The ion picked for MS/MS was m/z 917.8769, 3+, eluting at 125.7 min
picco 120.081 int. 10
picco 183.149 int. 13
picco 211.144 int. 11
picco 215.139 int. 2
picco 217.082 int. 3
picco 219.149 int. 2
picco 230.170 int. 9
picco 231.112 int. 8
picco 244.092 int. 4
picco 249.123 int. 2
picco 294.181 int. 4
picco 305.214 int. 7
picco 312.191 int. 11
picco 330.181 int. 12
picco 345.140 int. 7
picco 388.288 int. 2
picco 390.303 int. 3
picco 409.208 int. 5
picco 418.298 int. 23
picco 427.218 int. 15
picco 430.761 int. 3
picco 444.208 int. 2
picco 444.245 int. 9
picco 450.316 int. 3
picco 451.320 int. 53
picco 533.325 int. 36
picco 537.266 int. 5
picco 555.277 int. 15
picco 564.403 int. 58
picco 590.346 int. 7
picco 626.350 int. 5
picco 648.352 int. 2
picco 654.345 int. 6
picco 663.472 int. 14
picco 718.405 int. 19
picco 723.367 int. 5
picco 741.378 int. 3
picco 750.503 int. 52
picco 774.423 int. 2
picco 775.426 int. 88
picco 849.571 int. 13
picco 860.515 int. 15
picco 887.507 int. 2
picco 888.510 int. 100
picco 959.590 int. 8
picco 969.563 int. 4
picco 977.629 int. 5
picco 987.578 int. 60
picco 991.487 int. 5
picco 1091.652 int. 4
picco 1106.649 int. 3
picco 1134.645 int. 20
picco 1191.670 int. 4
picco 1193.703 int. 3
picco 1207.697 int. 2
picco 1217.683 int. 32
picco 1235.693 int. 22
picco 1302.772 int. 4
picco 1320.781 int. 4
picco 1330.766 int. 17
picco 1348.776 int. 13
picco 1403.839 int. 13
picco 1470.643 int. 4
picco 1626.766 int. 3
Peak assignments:
ion	m/z
y1+ +K[+304.2071]	451.320
y2+ +I	564.403
y3+ +V	663.472
y4+ +S	750.503
y5+ +V	849.571
y6+ +Q	977.629
y8+ +TD	1193.703
y10+ +PL	1403.839
b1+ +[+304.2071]-L	418.298
b2+ +N[+0.9840]	533.325
b3+ +G	590.346
b4+ +Q	718.405
b5+ +G	775.426
b6+ +L	888.510
b7+ +V	987.578
b8+ +F	1134.645
b9+ +T	1235.693
b10+ +L	1348.776
b7-H2O+	969.563
b9-H2O+	1217.683
b10-H2O+	1330.766
a1+	390.303
a6+	860.515
a7+	959.590
a8+	1106.649
a9+	1207.697
a10+	1320.781
internal LP-CO	183.149
internal LP	211.144
internal TL	215.139
internal TD	217.082
internal FT-H2O	231.112
internal DQ	244.092
internal FT	249.123
internal TLP-H2O	294.181
internal TLP	312.191
internal TDQ	345.140
internal PLTD	427.218
internal TDQV	444.208
internal PLTDQ	555.277
internal PLTDQV	654.345
F immonium	120.081
intact tag	305.214
Peptide candidates:
1. [+304.2071]-LN[+0.9840]GQGLVFTLPLTDQVSVIK[+304.2071] (confidence 0.99)
Mods: a TMTpro tag on the N-terminus, deamidation on N2 and a TMTpro tag on K20
Mass error: +0.3 ppm
Explained intensity: 90%
Bonds covered: 17 of 19
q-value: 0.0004
From protein: Splicing factor 3A subunit 1 (Sf3a1, Q8K4Z5)
Residues: 720-739
Protein's organism: Mus musculus

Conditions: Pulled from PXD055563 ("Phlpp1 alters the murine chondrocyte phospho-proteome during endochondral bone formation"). Taxonomy: Mus musculus. The sample: material: chondrocytes; extract: total protein (unenriched); fraction: 04. Cleavage enzyme: trypsin. The mass spectrometer used for acquisition was Orbitrap Fusion Lumos.